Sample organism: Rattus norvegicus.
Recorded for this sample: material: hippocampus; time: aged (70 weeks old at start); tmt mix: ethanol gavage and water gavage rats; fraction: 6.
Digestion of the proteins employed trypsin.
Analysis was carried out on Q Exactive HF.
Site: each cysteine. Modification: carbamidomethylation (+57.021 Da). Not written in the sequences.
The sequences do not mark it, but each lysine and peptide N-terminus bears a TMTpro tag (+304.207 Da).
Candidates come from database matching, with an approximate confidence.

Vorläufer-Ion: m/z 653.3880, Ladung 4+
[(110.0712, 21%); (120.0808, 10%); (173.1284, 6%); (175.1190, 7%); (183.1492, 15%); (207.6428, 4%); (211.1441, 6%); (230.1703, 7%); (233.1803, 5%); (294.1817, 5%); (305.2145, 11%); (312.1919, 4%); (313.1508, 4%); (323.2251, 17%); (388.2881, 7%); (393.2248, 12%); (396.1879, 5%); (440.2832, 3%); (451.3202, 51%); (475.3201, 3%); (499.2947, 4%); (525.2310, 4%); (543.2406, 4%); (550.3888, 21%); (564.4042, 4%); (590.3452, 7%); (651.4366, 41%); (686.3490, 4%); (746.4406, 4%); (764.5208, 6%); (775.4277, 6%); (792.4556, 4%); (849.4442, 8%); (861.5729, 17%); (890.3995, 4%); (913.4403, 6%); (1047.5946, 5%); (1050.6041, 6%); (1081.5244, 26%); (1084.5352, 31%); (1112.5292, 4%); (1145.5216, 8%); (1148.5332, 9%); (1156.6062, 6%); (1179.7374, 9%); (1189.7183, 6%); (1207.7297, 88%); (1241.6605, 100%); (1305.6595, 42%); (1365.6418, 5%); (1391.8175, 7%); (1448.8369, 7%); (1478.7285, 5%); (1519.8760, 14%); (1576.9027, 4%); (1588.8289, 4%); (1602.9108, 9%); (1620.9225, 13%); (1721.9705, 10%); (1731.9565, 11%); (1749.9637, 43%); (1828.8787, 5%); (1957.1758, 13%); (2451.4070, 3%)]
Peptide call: GLN[+0.9840]GQKPSGATEPITVK
Estimated probability: 99%
Modified residues: deamidation on N3
Theoretical neutral mass: 2609.5210 Da
Error: +0.7 ppm
Protein's organism: Rattus norvegicus
Precursor neutral mass: 2609.523 Da
What each peak is: 183.1492 (internal PI-28), 211.1441 (internal PI), 294.1817 (internal PIT-18), 305.2145 (whole tag), 312.1919 (internal PIT), 313.1508 (internal PSGA), 451.3202 (y1), 475.3201 (b2), 543.2406 (internal PSGATE), 550.3888 (y2), 590.3452 (b3), 651.4366 (y3), 764.5208 (y4), 775.4277 (b5), 861.5729 (y5), 1179.7374 (a6), 1189.7183 (b6-18), 1207.7297 (b6), 1391.8175 (b8), 1448.8369 (b9), 1519.8760 (b10), 1602.9108 (b11-18), 1620.9225 (b11), 1721.9705 (a12), 1731.9565 (b12-18), 1749.9637 (b12)